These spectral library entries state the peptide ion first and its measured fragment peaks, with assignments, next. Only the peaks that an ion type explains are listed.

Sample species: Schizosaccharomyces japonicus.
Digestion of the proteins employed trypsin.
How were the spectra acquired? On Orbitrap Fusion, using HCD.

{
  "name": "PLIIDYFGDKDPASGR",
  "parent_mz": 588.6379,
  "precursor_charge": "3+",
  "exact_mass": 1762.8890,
  "masses": [183.1488,211.1435,324.2272,487.2619,552.3411,606.7847,664.3023,720.8428,721.3430,730.3942,777.3832,833.9247,834.4272,902.4362,1049.4994],
  "heights": [45.8,40.3,10.7,73.9,10.7,33.8,37.8,53.5,62.4,13.8,100.0,29.5,40.3,36.4,15.0],
  "assignment": ["a2","b2","b3","y5","b5","y11++","y12++","y13++","y13++ iso1","y7","y14++","y15++","y15++ iso1","y9","y10"]
}
Conf.: 99%

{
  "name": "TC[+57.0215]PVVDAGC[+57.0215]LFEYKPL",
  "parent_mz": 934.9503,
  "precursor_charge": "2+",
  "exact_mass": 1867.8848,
  "masses": [169.1333,197.1282,229.1544,234.0900,262.0857,292.1663,296.1968,357.1579,357.2490,359.1390,411.2240,430.2104,458.2081,482.2610,520.3135,529.2824,539.2704,557.2766,649.3549,654.2945,725.3299,743.3384,795.3951,796.4215,804.4113,884.4269,1069.5364,1073.4745,1126.5585,1197.5969,1312.6207,1411.6863,1607.8157],
  "heights": [21.6,22.1,85.6,13.5,70.0,18.9,25.9,9.2,35.6,7.5,38.8,9.7,42.8,16.4,21.5,7.5,13.2,24.7,20.8,7.1,6.9,10.7,11.1,18.5,100.0,8.2,13.9,8.2,44.3,35.5,57.2,33.7,15.0],
  "assignment": ["int. PV-CO","int. PV","y2","a2","b2","int. YK","int. PVV","int. C[+57.0215]PV","y3","b3","int. PVVD","a4","b4","int. PVVDA","y4","a5","b5-H2O","b5","y5","b6-H2O","b7-H2O","b7","y14-H2O++","y6","y14++","y15++","y8","b10","y9","y10","y11","y12","y14"]
}
Conf.: 99%

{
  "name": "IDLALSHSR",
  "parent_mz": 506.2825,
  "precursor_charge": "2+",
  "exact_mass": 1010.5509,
  "masses": [157.1336,185.1280,201.1228,229.1184,262.1489,300.1578,335.6858,342.2029,392.2278,399.2098,413.2401,449.7413,486.2421,497.2801,599.3264,653.3392,670.3630,766.4175,783.4471,898.4716],
  "heights": [3.8,5.2,12.5,29.0,4.4,12.6,10.3,22.4,23.2,15.2,16.4,20.5,67.7,3.7,84.8,3.8,100.0,3.6,64.1,67.0],
  "assignment": ["int. LA-CO","int. LA","a2","b2","y2","int. DLA","y6++","b3","y7++","y3","b4","y8++","y4","parent-H2O++","y5","y6-NH3","y6","y7-NH3","y7","y8"]
}
Conf.: 99%